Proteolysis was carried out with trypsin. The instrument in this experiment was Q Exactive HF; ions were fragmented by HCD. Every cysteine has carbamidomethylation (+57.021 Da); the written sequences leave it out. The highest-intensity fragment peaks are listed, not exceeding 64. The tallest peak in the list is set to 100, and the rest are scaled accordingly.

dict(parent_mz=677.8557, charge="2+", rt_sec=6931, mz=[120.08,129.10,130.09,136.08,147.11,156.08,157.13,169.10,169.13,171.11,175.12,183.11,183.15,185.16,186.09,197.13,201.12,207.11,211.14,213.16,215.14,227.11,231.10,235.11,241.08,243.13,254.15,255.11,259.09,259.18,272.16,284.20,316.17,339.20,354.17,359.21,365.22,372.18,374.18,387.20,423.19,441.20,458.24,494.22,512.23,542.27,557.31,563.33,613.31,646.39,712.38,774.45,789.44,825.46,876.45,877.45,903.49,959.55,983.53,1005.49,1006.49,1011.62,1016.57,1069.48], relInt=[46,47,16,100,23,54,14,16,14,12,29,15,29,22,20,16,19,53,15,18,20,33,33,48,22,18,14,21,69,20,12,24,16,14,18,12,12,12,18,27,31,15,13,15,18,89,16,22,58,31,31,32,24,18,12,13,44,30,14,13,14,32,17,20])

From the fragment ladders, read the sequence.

The neutral mass is 1353.697 Da for the 2+ precursor at m/z 677.8557.

We read the y series from the C-terminus, starting from water plus a proton (19.018):
y1 156.08: +137.06 = H
y2 227.11: +71.03 = A
y3 374.18: +147.07 = F
y5 542.27: +168.09 = a gap (could be A + P, in either order)
y6 613.31: +71.04 = A
y7 712.38: +99.07 = V
y8 825.46: +113.08 = L/I
y10 983.53: +158.07 = a gap (could be A + S, or G + T, in either order)
Gap from the last y ion to MH+: 371.17 = a gap, left open

With a proton (1.007) as the starting point, the b ladder from the N-terminus reads:
b2 259.09: +258.08 = a gap consistent with E + E
b3 372.18: +113.09 = L/I

Putting the steps together: (258.08 Da)L(158.07 Da)LVA(168.09 Da)FAH. This is not a full sequence. Mass does not tell L from I, so L stands for either.

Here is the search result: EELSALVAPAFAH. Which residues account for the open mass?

258.08: EE, 258.085 by calculation
158.07: SA, 158.069 by calculation
168.09: PA, 168.090 by calculation
Total: 1353.693 Da calculated, 1353.697 Da from the precursor.

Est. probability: 0.99
Fragment assignments: F immonium 120.08, y1 156.08, y2 227.11, a2 231.10, b2-H2O 241.08, LSA-H2O internal 254.15, b2 259.09, LSA internal 272.16, ALV internal 284.20, PAF internal 316.17, VAPA internal 339.20, b3-H2O 354.17, b3 372.18, y3 374.18, APAF internal 387.20, b4-H2O 441.20, b5-H2O 512.23, y5 542.27, y6 613.31, y7 712.38, y8 825.46, y10 983.53